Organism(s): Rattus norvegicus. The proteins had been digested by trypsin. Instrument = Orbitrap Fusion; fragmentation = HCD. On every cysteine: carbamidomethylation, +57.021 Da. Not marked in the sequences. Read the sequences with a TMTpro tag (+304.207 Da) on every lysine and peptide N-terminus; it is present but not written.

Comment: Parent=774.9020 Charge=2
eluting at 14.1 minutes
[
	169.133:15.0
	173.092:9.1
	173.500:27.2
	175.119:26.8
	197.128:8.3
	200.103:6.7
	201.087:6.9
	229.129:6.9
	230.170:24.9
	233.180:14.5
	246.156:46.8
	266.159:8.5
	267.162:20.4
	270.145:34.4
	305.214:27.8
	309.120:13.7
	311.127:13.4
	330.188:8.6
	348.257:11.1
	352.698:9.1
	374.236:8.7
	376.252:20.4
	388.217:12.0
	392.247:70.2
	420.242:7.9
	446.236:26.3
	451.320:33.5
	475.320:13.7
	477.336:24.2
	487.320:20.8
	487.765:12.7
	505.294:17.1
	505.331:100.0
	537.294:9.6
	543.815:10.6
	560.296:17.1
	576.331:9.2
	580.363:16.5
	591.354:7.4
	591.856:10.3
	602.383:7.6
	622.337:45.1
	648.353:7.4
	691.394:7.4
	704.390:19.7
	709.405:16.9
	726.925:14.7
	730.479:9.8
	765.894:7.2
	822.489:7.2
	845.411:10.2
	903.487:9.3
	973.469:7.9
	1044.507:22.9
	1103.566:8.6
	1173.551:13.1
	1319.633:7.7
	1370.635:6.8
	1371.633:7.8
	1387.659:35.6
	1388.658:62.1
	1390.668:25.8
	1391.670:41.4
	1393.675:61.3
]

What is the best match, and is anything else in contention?
AEAQAQAEAEAR (confidence 0.99)

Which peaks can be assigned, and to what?
175.119 is y1, 229.129 is y2-NH3, 246.156 is y2, 305.214 is cleaved tag, 348.257 is a1, 376.252 is b1, 446.236 is y4, 505.294 is b2, 576.331 is b3, 704.390 is b4, 765.894 is p-H2O++, 845.411 is y8, 903.487 is b6, 973.469 is y9, 1044.507 is y10, 1103.566 is b8, 1173.551 is y11

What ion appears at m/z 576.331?
Peak at m/z 576.331, assigned b3: the first 3 residues (AEA), charge 1+.